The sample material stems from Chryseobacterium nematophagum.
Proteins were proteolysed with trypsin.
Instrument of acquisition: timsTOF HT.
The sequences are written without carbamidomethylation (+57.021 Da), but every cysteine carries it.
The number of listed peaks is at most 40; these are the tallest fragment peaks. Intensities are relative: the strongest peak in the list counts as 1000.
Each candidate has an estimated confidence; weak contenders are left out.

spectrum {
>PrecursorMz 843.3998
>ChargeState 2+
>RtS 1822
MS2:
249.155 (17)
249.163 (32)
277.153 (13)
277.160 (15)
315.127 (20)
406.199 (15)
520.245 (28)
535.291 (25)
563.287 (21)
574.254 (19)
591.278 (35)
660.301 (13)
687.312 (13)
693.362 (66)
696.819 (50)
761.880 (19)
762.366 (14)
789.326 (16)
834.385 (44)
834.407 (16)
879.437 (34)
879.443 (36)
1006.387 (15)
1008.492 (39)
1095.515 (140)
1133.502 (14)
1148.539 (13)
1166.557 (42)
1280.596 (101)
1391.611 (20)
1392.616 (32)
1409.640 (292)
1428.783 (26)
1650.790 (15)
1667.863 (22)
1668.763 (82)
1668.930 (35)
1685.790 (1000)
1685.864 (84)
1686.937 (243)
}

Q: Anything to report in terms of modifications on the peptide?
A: None to report.

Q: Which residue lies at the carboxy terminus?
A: Lysine, written K.

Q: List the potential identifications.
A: YIENASEWSAMEKK 0.99

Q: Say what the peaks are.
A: a2 249.163 | b2 277.153 | b3 406.199 | b4 520.245 | y4 535.291 | a5 563.287 | b5-NH3 574.254 | b5 591.278 | b6-H2O 660.301 | y6 693.362 | y12-NH3++ 696.819 | precursor-H2O++ 834.385 | y7 879.437 | y8 1008.492 | y9 1095.515 | b10-H2O 1133.502 | y10-H2O 1148.539 | y10 1166.557 | y11 1280.596 | y12-H2O 1391.611 | y12-NH3 1392.616 | y12 1409.640 | precursor 1685.790